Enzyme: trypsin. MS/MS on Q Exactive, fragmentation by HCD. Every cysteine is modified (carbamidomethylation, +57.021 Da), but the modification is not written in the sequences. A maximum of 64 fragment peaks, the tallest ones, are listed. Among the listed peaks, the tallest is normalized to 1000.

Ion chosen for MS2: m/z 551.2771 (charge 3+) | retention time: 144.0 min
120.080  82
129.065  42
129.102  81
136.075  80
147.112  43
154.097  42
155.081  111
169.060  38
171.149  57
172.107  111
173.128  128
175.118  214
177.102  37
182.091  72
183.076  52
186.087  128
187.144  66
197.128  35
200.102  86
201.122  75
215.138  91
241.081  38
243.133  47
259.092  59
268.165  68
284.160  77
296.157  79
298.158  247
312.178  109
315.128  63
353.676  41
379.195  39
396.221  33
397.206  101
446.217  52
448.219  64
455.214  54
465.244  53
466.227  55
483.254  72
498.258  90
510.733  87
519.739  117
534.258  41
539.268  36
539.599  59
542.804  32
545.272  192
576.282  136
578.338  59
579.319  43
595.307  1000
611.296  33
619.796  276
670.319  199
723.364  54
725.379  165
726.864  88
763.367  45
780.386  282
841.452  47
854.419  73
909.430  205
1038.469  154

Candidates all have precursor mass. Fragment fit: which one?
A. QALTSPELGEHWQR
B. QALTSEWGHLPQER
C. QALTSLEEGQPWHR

Option C: QALTSLEEGQPWHR.

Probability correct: 0.99
Peak labels:
172.11 → a2
173.13 → int(SL-CO)
175.12 → y1
182.09 → b2-H2O
183.08 → b2-NH3
186.09 → int(GQ)
187.14 → int(LT-CO)
197.13 → int(LT-H2O)
200.10 → b2
201.12 → int(SL)
215.14 → int(LT)
241.08 → int(EE-H2O)
243.13 → int(LE)
259.09 → int(EE)
296.16 → b3-NH3
298.16 → y4++
312.18 → y2
315.13 → int(EGQ)
353.68 → y5-NH3++
396.22 → b4-H2O
397.21 → b4-NH3
446.22 → y7-H2O++
455.21 → y7++
483.25 → b5-H2O
498.26 → y3
510.73 → y8-H2O++
519.74 → y8++
545.27 → p-H2O+++
576.28 → y9++
595.31 → y4
619.80 → y10++
670.32 → y11++
723.36 → y5
725.38 → b7-H2O
726.86 → y12++
763.37 → y6-NH3
780.39 → y6
854.42 → b8-H2O
909.43 → y7
1038.47 → y8